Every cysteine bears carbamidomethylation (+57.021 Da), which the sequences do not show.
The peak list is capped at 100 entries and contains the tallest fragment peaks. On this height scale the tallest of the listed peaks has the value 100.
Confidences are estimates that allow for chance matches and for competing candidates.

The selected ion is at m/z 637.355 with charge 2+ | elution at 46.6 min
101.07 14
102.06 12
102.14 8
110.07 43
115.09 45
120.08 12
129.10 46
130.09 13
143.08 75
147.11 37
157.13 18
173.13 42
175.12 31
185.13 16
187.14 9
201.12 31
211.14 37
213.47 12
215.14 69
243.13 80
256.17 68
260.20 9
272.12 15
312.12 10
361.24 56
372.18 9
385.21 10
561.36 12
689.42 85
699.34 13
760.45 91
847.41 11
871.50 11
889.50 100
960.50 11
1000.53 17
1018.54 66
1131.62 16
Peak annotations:
y1: 147.11
y2: 260.20
y3: 361.24
y5: 561.36
y7: 689.42
y8: 760.45
y9: 889.50
y10: 1018.54
y11: 1131.62
b2: 143.08
b3: 256.17
b4: 385.21
y1-H2O: 129.10
y1-NH3: 130.09
y10-H2O: 1000.53
a2: 115.09
int(AL-CO): 157.13
int(TV-CO): 173.13
int(AL): 185.13
int(TL-CO): 187.14
int(TV): 201.12
int(TL): 215.14
int(LE): 243.13
immonium E: 102.06
ID: AALEEAGATVTLK
Confidence: 0.99
Chemical formula: C55H96N14O20; Matched intensity: 81%; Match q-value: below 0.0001; Measured neutral mass: 1272.695 Da

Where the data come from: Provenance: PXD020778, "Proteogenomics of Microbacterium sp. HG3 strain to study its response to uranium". The biological source of the sample is Microbacterium sp. Sample conditions: strain: HG3. Peptides were generated by digestion with trypsin. Data were collected on Q Exactive HF.